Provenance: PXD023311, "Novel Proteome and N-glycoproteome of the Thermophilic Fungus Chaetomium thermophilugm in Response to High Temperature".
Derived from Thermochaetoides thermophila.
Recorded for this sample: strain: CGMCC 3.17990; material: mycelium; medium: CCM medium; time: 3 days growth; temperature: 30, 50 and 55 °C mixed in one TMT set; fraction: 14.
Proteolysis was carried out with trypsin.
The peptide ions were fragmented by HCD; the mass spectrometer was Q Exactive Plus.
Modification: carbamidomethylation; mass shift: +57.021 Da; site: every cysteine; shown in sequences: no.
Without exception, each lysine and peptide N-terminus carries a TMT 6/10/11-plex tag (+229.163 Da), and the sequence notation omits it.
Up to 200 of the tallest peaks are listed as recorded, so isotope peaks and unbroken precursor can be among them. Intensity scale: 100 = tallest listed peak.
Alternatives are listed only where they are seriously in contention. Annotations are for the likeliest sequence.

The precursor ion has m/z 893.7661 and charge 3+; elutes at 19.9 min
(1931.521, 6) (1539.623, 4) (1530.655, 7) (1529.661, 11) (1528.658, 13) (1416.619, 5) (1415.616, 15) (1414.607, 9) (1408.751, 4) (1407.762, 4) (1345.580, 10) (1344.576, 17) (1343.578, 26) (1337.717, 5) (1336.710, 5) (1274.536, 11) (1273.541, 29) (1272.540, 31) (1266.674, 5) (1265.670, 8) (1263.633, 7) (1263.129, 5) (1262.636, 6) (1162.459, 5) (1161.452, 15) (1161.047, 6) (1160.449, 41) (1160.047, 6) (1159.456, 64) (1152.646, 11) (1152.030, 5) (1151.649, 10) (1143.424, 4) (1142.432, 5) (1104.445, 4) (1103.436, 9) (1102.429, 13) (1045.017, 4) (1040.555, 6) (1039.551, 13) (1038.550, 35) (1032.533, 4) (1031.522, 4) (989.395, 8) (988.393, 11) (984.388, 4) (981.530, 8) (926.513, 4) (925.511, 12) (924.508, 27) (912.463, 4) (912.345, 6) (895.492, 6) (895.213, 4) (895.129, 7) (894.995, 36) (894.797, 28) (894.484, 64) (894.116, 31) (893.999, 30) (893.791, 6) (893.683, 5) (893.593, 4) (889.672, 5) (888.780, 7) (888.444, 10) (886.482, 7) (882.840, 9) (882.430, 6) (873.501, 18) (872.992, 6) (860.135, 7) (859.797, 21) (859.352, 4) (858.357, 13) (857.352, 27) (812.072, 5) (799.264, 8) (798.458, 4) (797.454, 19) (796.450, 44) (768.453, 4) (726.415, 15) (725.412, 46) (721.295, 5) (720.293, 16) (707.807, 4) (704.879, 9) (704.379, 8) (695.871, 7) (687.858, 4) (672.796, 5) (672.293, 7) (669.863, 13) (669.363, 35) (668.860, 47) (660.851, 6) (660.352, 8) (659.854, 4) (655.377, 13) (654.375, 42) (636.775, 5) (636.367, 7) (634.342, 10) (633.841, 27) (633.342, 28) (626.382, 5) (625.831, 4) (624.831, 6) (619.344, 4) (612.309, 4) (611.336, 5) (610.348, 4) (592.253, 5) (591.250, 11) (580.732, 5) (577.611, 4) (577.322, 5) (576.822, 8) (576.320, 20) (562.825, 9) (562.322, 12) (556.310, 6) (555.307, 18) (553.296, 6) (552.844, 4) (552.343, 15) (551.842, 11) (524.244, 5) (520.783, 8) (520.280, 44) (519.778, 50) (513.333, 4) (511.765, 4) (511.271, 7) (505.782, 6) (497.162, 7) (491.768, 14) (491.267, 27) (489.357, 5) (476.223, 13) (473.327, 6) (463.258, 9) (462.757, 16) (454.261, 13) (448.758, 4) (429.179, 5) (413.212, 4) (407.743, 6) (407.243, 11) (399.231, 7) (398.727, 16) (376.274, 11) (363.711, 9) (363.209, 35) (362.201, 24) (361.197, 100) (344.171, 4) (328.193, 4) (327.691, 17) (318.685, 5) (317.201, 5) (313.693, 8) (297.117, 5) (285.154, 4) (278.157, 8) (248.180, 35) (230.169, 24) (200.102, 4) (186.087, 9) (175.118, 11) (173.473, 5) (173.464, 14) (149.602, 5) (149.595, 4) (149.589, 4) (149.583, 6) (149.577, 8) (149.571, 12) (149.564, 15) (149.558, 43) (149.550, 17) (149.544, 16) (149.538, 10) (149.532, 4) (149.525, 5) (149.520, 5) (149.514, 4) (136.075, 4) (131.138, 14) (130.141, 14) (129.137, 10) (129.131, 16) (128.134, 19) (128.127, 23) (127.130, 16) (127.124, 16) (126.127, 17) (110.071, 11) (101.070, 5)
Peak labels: imm. Q (101.070), imm. H (110.071), reporter (126.127), reporter (127.124), reporter (127.130), reporter (128.127), reporter (128.134), reporter (129.131), reporter (129.137), reporter (130.141), reporter (131.138), y1 (175.118), internal QG (186.087), internal AQ (200.102), cleaved tag (230.169), b3^2 (278.157), internal GIN (285.154), b1 (317.201), b4-H2O^2 (318.685), b4^2 (327.691), b4^2 M+1 (328.193), y2-NH3 (344.171), y2 (361.197), y2 M+1 (362.201), b5^2 (363.209), b5^2 M+1 (363.711), b6^2 (398.727), b6^2 M+1 (399.231), y6^2 (429.179), b2 (454.261), b7^2 (462.757), b7^2 M+1 (463.258), y3 (476.223), b8^2 (491.267), b8^2 M+1 (491.768), internal HEDD (497.162), b9-NH3^2 (511.271), b9^2 (519.778), b9^2 M+1 (520.280), b9^2 M+2 (520.783), b3 (555.307), b3 M+1 (556.310), b10^2 (576.320), b10^2 M+1 (576.822), b10^2 M+2 (577.322), y4 (591.250), y4 M+1 (592.253), b11-NH3^2 (624.831), a4 (626.382), b11^2 (633.342), b11^2 M+1 (633.841), b11^2 M+2 (634.342), b4-H2O (636.367), y10^2 (636.775), b4 (654.375), b4 M+1 (655.377), b12-H2O^2 (659.854), b12-NH3^2 (660.352), b12-NH3^2 M+1 (660.851), b12^2 (668.860), b12^2 M+1 (669.363), b12^2 M+2 (669.863), y11^2 (672.293), y11^2 M+1 (672.796), b13-NH3^2 (695.871), b13^2 (704.379), b13^2 M+1 (704.879), y12^2 (707.807), y5 (720.293), y5 M+1 (721.295), b5 (725.412), b5 M+1 (726.415), a6 (768.453), b6 (796.450), b6 M+1 (797.454), b6 M+2 (798.458), y6 (857.352), y6 M+1 (858.357), b7 (924.508), b7 M+1 (925.511), b7 M+2 (926.513), b8 (981.530), y7 (988.393), y7 M+1 (989.395), b9 (1038.550), b9 M+1 (1039.551), b9 M+2 (1040.555), b19^2 (1045.017), y8 (1102.429), y8 M+1 (1103.436), y8 M+2 (1104.445), y9-NH3 (1142.432), y9 (1159.456), b21^2 (1160.047), b11 (1265.670), b11 M+1 (1266.674), y10 (1272.540), y10 M+1 (1273.541), y10 M+2 (1274.536), b12 (1336.710), b12 M+1 (1337.717), y11 (1343.578), y11 M+1 (1344.576), y11 M+2 (1345.580), b13 (1407.762), y12 (1414.607), y12 M+1 (1415.616), y12 M+2 (1416.619), y13 (1528.658), y13 M+1 (1529.661), y13 M+2 (1530.655)
Best candidate: SHTVAAQGGINAALGNMHEDDWR
P(correct): 99%
PTMs: only the fixed ones; Calculated monoisotopic mass: 2678.2822 Da; Precursor mass error: -2.2 ppm; Bonds covered: 22 of 22; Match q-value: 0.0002; Protein's organism: Chaetomium thermophilum; Neutral mass: 2678.276 Da